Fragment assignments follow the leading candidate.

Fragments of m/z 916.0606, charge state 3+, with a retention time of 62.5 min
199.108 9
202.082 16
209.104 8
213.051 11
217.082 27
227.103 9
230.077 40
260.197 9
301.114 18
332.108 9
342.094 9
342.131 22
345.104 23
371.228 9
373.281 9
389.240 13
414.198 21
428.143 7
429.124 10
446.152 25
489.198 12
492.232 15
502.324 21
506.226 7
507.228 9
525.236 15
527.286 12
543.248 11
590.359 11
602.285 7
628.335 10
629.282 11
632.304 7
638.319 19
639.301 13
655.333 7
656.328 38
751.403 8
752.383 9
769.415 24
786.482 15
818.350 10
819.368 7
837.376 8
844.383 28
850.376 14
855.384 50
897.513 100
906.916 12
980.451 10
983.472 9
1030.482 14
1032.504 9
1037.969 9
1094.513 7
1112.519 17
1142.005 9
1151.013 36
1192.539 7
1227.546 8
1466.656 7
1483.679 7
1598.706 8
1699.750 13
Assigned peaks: 202.082 (a2), 213.051 (b2-NH3), 230.077 (b2), 332.108 (DDT internal), 342.131 (PED internal), 345.104 (b3), 428.143 (b4-H2O), 429.124 (b4-NH3), 446.152 (b4), 489.198 (PEDF internal), 492.232 (y4), 602.285 (PEDFL internal), 629.282 (y5), 837.376 (y7-H2O), 850.376 (y14(2+)), 855.384 (y7), 906.916 (y15(2+)), 980.451 (y16(2+)), 983.472 (y8), 1037.969 (y17(2+)), 1094.513 (y9-H2O), 1112.519 (y9), 1142.005 (y19-H2O(2+)), 1151.013 (y19(2+)), 1192.539 (y20-H2O(2+)), 1227.546 (y10), 1466.656 (y12-NH3), 1483.679 (y12), 1598.706 (y13), 1699.750 (y14)
Peptide: NDDTPEDFLTDQQDEKPEHSEEK, probability 99%
Modifications: none
Elemental formula: C113H168N30O50
Explained intensity: 45%
Bond coverage: 15 of 22
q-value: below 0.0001
Source protein: Surfeit locus protein 2 (Surf2, P09926)
Neutral mass: 2745.160 Da
Residues the ladder does not order: N1-D2, P5-E6, P17-E18, S20-K23

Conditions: This sample is of Mus musculus origin. Sample details: genotype: wild type. Digestion was done with trypsin. Fragmentation by HCD.